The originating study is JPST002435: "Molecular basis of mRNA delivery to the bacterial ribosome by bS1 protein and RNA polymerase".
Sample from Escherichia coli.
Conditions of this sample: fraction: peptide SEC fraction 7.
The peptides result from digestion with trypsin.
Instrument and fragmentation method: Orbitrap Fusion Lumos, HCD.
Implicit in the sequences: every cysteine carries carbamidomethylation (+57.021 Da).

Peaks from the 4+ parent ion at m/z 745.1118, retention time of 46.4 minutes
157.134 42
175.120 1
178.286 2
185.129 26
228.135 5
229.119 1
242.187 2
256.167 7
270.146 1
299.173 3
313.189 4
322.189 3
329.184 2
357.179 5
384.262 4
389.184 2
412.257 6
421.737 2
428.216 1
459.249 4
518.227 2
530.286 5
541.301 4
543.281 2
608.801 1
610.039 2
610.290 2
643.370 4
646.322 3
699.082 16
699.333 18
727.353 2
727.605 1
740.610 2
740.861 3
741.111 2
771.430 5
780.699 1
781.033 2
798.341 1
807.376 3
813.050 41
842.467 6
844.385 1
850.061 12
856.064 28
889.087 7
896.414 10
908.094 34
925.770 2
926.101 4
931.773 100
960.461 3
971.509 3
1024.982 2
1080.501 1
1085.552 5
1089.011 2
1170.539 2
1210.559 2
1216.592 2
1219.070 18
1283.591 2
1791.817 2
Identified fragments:
| m/z | ion |
|---|---|
| 175.120 | y1 |
| 322.189 | y2 |
| 459.249 | y3 |
| 530.286 | y4 |
| 643.370 | y5 |
| 771.430 | y6 |
| 842.467 | y7 |
| 421.737 | y7 2+ |
| 971.509 | y8 |
| 1085.552 | y9 |
| 543.281 | y9 2+ |
| 1216.592 | y10 |
| 608.801 | y10 2+ |
| 1791.817 | y15 |
| 896.414 | y15 2+ |
| 960.461 | y16 2+ |
| 1024.982 | y17 2+ |
| 1089.011 | y18 2+ |
| 1170.539 | y19 2+ |
| 780.699 | y19 3+ |
| 1219.070 | y20 2+ |
| 813.050 | y20 3+ |
| 1283.591 | y21 2+ |
| 856.064 | y21 3+ |
| 889.087 | y22 3+ |
| 908.094 | y23 3+ |
| 931.773 | y24 3+ |
| 699.082 | y24 4+ |
| 727.353 | y25 4+ |
| 185.129 | b2 |
| 256.167 | b3 |
| 313.189 | b4 |
| 412.257 | b5 |
| 541.301 | b6 |
| 1080.501 | y18-NH3 2+ |
| 1210.559 | y20-NH3 2+ |
| 157.134 | a2 |
| 384.262 | a5 |
| 740.610 | p-H2O 4+ |
| 740.861 | p-NH3 4+ |
| 228.135 | internal AGV |
| 229.119 | internal VE |
| 357.179 | internal AGVE |
| 389.184 | internal PYQ |
| 518.227 | internal EPYQ |
| 646.322 | internal PYQEK |
| 699.333 | y24 4+ isotope |
| 727.605 | y25 4+ isotope |
| 741.111 | p-NH3 4+ isotope |
| 781.033 | y19 3+ isotope |
Call: AIAGVEPYQEKPGEEYMNEAQLAHFR
Certainty: very high
Modifications: none | Mass error: +3.5 ppm | Protein: RNA polymerase-binding transcription factor DksA (dksA, P0ABS3) | Position in protein: 16-41 | Measured neutral mass: 2976.418 Da | Cleavage: one end was not made by the enzyme